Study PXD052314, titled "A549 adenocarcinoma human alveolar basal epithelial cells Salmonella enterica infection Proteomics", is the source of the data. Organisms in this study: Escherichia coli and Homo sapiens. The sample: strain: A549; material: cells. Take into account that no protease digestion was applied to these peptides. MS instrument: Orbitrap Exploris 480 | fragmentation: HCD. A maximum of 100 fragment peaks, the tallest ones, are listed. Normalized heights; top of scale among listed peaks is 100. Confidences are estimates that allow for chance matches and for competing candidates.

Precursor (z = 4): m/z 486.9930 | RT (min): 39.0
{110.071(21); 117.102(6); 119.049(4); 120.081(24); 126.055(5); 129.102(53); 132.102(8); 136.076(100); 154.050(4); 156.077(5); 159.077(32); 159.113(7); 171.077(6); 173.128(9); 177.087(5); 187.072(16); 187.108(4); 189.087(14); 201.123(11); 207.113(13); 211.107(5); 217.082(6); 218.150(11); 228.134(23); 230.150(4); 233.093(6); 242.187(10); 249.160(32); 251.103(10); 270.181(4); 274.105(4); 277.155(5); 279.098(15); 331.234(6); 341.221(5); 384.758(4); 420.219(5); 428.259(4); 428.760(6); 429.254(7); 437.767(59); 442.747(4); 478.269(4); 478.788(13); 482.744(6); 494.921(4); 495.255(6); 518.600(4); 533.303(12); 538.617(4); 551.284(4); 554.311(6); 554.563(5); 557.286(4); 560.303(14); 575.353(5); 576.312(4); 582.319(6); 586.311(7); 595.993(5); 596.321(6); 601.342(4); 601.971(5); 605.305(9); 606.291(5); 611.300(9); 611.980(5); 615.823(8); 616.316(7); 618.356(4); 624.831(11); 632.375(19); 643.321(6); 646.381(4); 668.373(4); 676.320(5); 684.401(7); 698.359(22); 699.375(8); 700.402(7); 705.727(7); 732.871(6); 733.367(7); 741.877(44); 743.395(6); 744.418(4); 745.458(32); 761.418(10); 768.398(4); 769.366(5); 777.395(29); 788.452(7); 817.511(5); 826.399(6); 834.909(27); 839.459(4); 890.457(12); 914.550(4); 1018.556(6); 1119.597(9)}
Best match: LYDASFETKESRKEEL (99%)
Modifications: none | Calculated mass: 1943.9476 Da | Share of listed intensity explained: 39% | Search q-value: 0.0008 | Source protein: Destrin (DSTN, P60981) | Residues: 84-99 | Taxon: Homo sapiens | Order not shown by the fragments: S11-E15
Fragment matches: F immonium 120.081; y1 132.102; Y immonium 136.076; a2 249.160; int(DAS) 274.105; b2 277.155; p-NH3 4+ 482.744; y12 3+ 494.921; y12 3+ isotope 495.255; y13 3+ 518.600; y9 2+ 560.303; y15 3+ 611.300; y10-H2O 2+ 615.823; y10-NH3 2+ 616.316; y10 2+ 624.831; y11 2+ 698.359; y12-H2O 2+ 732.871; y12-NH3 2+ 733.367; y12 2+ 741.877; y6 761.418; y13-H2O 2+ 768.398; y13 2+ 777.395; y14-NH3 2+ 826.399; y14 2+ 834.909; y7 890.457; y8 1018.556; y9 1119.597